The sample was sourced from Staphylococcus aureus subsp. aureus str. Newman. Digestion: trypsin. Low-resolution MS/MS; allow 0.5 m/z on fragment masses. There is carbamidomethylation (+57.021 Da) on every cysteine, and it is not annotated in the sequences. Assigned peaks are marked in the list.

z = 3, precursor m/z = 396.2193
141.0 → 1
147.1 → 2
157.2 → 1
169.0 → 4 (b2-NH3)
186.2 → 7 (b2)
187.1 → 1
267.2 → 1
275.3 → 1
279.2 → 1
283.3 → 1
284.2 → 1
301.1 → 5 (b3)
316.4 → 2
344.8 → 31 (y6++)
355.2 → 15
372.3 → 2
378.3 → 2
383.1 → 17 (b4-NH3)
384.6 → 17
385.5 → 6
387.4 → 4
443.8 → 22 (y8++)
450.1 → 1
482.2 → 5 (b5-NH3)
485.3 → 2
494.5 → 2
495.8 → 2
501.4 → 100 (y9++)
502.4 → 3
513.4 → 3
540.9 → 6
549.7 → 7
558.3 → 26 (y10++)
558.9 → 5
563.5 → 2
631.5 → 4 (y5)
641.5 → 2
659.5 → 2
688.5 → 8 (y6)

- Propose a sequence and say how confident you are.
  ANDVVGEQVKK
Assignment confidence: 99%
Not ruled out: none